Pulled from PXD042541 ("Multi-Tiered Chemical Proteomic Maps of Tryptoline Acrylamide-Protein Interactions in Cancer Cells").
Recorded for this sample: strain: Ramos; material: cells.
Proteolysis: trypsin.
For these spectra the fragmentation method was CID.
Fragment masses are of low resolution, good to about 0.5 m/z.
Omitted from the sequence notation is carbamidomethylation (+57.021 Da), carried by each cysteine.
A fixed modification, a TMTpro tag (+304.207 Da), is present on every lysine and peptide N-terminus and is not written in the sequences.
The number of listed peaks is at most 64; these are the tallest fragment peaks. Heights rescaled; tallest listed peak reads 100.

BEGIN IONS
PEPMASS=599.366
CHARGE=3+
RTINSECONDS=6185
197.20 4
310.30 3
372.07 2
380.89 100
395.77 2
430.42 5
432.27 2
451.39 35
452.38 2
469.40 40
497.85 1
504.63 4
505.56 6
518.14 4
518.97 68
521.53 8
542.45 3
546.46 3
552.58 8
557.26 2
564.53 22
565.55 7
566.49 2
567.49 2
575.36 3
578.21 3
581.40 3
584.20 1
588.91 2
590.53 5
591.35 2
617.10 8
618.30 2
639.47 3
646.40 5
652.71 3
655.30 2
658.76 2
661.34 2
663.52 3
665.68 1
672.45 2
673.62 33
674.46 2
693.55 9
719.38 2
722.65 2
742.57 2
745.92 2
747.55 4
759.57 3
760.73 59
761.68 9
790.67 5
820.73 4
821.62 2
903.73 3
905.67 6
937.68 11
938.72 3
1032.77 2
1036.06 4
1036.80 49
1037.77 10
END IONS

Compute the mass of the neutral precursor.
The value is 1795.076 Da, the product of (m/z − 1.00728) and 3.

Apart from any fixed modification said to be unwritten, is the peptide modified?
No, nothing to report.

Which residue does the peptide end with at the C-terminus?
It is lysine (K).

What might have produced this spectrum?
AVEDAFVPVIK
Reliability: very strong

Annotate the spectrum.
380.89	y4^2
430.42	y5^2
451.39	y1
452.38	y1+i
469.40	b6^2
518.97	b7^2
564.53	y2
565.55	y2+i
567.49	b8^2
617.10	b9^2
663.52	y3
673.62	b10^2
760.73	y4
761.68	y4+i
790.67	b5
937.68	b6
938.72	b6+i
1036.80	b7
1037.77	b7+i

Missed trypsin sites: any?
No missed cleavages.